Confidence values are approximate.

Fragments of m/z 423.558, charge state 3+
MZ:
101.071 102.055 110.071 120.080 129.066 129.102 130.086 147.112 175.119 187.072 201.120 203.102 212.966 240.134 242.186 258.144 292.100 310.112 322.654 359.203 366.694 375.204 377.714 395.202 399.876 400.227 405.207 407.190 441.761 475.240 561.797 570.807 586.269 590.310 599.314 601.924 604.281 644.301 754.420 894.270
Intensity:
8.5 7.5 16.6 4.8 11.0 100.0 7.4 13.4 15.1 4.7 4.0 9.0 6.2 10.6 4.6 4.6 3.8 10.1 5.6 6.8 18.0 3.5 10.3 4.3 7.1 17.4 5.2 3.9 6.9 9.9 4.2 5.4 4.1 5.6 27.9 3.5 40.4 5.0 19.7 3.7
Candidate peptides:
1. AGEEKPEKPQR | 99%
PTMs: none | Formula: C53H89N17O19 | Explained intensity: 32% | Bonds covered: 6 of 10 | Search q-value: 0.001 | Protein match: PEST proteolytic signal-containing nuclear protein (PCNP, Q32PF3) | Location: 6-16 | Protein's organism: Bos taurus | Neutral mass: 1267.652 Da | Order taken from the database: P6-K8, P9-Q10
Peak labels: y1 = 175.119 | y3 = 400.227 | y6 = 754.420 | y6^2 = 377.714 | y7^2 = 441.761 | y9^2 = 570.807 | y10^2 = 599.314 | y10^3 = 399.876 | b2 = 129.066 | y9-18^2 = 561.797 | y10-18^2 = 590.310 | a2 = 101.071 | imm E = 102.055

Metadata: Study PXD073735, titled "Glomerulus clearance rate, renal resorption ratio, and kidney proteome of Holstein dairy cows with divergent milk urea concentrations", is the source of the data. Source organism: Bos taurus. The sample: strain: German Holstein; material: kidney cortex and medulla; medium: total mixed ration, 15% crude protein. Proteolysis was carried out with trypsin. These spectra were measured on Q Exactive HF.